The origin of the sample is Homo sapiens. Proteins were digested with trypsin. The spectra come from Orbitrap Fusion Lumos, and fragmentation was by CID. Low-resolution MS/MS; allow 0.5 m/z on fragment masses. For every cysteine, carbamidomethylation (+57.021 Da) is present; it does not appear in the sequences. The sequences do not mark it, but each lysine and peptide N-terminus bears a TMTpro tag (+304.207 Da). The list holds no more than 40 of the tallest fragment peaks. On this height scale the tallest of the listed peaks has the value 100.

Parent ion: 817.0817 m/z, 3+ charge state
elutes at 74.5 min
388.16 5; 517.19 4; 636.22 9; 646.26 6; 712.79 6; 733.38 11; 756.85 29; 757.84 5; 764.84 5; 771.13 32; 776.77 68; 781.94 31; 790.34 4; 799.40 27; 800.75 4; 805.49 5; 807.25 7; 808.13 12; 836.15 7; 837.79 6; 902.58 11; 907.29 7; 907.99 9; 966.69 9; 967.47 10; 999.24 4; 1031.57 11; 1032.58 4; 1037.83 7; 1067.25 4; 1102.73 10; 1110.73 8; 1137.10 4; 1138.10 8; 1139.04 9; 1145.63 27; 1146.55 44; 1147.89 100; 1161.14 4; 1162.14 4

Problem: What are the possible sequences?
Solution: AMEAEAAGLREQLEEEAAAR - secure, 99%

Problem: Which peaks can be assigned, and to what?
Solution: 388.16 = y4 | 517.19 = y5 | 636.22 = b3 | 646.26 = y6 | 807.25 = y15²⁺ | 836.15 = b5 | 837.79 = b13²⁺ | 902.58 = b14²⁺ | 967.47 = b15²⁺ | 1031.57 = b16²⁺ | 1067.25 = b17²⁺ | 1102.73 = b18²⁺ | 1138.10 = b19²⁺ | 1145.63 = y10